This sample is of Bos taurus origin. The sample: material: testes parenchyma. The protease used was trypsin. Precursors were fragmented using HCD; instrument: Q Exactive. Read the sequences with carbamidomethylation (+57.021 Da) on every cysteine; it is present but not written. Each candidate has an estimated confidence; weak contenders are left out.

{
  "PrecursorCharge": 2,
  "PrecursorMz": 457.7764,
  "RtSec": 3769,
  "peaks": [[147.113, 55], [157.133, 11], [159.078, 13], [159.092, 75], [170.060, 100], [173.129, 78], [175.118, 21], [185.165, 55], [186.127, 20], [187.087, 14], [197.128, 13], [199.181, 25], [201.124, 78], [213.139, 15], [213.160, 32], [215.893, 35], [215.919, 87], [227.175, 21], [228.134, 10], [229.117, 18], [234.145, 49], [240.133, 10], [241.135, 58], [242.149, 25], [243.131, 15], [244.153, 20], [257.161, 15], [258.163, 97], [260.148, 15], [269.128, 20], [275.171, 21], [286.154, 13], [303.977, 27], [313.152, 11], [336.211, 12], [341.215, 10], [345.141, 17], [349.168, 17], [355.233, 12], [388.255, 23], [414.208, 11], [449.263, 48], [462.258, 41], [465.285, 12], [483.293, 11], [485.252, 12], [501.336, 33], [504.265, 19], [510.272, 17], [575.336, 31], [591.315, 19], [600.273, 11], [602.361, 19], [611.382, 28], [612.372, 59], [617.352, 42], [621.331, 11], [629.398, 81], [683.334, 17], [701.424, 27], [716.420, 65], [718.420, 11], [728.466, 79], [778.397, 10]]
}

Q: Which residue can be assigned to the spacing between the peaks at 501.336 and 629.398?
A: Subtraction gives 128.062, which matches the residue mass of glutamine (Q) (128.059).

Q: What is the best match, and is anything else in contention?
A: WVQLLQK
Assignment confidence: 0.99

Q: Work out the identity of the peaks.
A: 147.113 is y_1, 275.171 is y_2, 388.255 is y_3, 501.336 is y_4, 629.398 is y_5, 728.466 is y_6, 286.154 is b_2, 414.208 is b_3, 257.161 is y_2-H2O, 612.372 is y_5-NH3, 510.272 is b_4-NH3, 258.163 is a_2, 449.263 is parent-NH3++, 341.215 is VQL internal, 355.233 is QLL internal, 483.293 is QLLQ internal, 159.092 is immonium W

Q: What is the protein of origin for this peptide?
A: Nesprin-2 (SYNE2, F1MF78), residues 5611 to 5617 (not unique: other genes encoding it, 1).

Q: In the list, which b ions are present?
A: b2 and b3.

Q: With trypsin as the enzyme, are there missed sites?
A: There are none.